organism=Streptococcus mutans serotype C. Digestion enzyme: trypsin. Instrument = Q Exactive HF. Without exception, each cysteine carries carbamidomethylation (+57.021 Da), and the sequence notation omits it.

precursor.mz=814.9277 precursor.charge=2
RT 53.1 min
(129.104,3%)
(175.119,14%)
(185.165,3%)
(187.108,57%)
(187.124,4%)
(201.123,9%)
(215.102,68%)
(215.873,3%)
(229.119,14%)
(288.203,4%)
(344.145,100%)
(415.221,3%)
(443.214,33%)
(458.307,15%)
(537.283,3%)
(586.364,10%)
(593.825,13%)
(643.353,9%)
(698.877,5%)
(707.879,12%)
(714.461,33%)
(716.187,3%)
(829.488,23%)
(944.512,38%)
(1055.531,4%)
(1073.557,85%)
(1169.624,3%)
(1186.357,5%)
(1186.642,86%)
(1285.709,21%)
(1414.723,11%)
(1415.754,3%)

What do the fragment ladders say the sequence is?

Taking the precursor at m/z 814.9277 with its charge of 2+, we get a neutral mass of 1627.841 Da.

In the y series, reading runs from the C-terminus and begins at water plus a proton (19.018):
y1 175.119: +156.101 = R
y2 288.203: +113.084 = L/I
y4 458.307: +170.104 = a gap that fits A + V, or G + L/I (order open)
y5 586.364: +128.057 = Q
y6 714.461: +128.097 = K
y7 829.488: +115.027 = D
y8 944.512: +115.024 = D
y9 1073.557: +129.045 = E
y10 1186.642: +113.085 = L/I
y11 1285.709: +99.067 = V
Step from the last y ion to MH+: 343.14 = an unread stretch

We read the b series from the N-terminus, starting from a proton (1.007):
b2 215.102: +214.095 = a gap that fits D + V (order open)
b3 344.145: +129.043 = E
b4 443.214: +99.069 = V

The steps fix <gap 214.095>EVLEDDKQ<gap 170.104>LR, where a mass stands for residues that they leave open. Each L may be isoleucine.

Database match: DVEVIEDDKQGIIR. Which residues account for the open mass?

214.095: DV, 214.095 by calculation
170.104: GI, 170.106 by calculation
The peptide's calculated mass is 1627.842 Da.

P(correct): 0.99
Ions assigned: 175.119 y1; 187.108 a2; 201.123 internal VE-CO; 215.102 b2; 229.119 internal VE; 288.203 y2; 344.145 b3; 415.221 a4; 443.214 b4; 458.307 y4; 537.283 y9(2+); 586.364 y5; 593.825 y10(2+); 643.353 y11(2+); 698.877 y12-H2O(2+); 707.879 y12(2+); 714.461 y6; 829.488 y7; 944.512 y8; 1073.557 y9; 1169.624 y10-NH3; 1186.642 y10; 1285.709 y11